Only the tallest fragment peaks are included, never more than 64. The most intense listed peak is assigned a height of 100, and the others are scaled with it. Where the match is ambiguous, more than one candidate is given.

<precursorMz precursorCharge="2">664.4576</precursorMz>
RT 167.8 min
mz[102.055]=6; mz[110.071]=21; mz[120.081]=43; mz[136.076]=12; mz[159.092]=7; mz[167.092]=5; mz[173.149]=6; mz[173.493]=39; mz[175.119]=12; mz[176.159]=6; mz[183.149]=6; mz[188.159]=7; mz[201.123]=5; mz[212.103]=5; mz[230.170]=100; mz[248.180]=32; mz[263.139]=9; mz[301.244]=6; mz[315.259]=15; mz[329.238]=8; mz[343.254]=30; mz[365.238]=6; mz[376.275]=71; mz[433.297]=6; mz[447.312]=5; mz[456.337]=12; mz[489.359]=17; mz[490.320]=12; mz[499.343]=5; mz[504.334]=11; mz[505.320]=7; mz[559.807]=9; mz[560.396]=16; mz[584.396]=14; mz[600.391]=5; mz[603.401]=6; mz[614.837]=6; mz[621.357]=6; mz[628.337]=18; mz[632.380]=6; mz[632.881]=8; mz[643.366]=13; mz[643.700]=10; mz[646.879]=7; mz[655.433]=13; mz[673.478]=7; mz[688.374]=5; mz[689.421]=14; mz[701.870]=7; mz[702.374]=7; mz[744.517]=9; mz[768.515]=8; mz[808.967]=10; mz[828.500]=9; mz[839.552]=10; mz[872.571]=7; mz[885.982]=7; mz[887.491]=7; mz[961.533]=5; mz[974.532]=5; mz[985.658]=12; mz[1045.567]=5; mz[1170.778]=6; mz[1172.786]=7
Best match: [TMT6plex]-ILQAIALK[TMT6plex], firm, 99%
Modified residues: a TMT 6/10/11-plex tag on the N-terminus and a TMT 6/10/11-plex tag on K8
Monoisotopic mass: 1326.9005 Da
Mass error: +0.1 ppm
Intensity explained: 42%
Bond coverage: 7 of 7
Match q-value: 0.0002
Measured neutral mass: 1326.901 Da
Order taken from the database: none
Interpreted peaks:
230.170 cleaved tag
315.259 a1
343.254 b1
376.275 y1
456.337 b2
489.359 y2
560.396 y3
584.396 b3
655.433 b4
673.478 y4
744.517 y5
768.515 b5
839.552 b6
872.571 y6
985.658 y7

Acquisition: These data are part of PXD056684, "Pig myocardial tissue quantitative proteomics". Organism of origin: Sus scrofa domesticus. Experimental condition: strain: Large White; material: myocardial tissue. The digestion used trypsin. Fragment spectra were generated by HCD and measured on Orbitrap Fusion.